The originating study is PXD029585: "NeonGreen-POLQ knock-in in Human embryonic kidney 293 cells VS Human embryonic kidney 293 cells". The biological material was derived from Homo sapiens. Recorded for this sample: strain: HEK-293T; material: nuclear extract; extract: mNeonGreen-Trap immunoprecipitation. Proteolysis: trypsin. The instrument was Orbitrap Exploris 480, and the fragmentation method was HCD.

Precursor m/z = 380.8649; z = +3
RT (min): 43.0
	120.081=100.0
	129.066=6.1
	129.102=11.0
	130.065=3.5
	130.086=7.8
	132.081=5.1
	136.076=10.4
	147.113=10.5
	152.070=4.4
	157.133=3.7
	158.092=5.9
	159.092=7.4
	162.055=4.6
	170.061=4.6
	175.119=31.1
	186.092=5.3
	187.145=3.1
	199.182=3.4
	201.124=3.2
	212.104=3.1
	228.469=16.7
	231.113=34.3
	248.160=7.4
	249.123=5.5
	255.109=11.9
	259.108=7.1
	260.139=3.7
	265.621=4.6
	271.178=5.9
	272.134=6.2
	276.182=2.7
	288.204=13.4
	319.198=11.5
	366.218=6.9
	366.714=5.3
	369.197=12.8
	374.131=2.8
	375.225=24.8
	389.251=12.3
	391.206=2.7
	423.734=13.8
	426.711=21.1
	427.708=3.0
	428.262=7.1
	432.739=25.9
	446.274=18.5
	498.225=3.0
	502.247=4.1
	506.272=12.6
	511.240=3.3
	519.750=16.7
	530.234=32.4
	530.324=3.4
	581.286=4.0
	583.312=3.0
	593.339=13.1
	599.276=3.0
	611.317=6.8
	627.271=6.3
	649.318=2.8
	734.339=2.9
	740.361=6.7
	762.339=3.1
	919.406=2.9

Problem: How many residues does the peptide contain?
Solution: A total of 9 residues.

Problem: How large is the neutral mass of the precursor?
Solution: 1139.573 Da, obtained as 3 × (m/z − 1.00728).

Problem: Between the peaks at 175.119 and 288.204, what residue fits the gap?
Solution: The gap equals 113.085 and corresponds to leucine or isoleucine (L/I), which has a residue mass of 113.084.

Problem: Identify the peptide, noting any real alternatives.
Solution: EFDRFGTIR
Confidence: 99%
Also possible: none in contention

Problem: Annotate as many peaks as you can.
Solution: 175.119 (y1 +R), 288.204 (y2 +I), 389.251 (y3 +T), 446.274 (y4 +G), 593.339 (y5 +F), 375.225 (y6^2+ +R), 432.739 (y7^2+ +D), 506.272 (y8^2+ +F), 158.092 (y1-NH3), 271.178 (y2-NH3), 428.262 (y4-H2O), 366.218 (y6-H2O^2+), 366.714 (y6-NH3^2+), 423.734 (y7-H2O^2+), 259.108 (b2-H2O), 374.131 (b3-H2O), 530.234 (b4-H2O), 265.621 (b4-H2O^2+), 249.123 (a2), 272.134 (internal-DR), 120.081 (immonium F)

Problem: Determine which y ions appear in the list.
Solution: y1, y2, y3, y4, y5, y6, y7 and y8.

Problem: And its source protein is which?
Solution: RNA-binding protein 15 (RBM15, Q96T37), residues 474 to 482.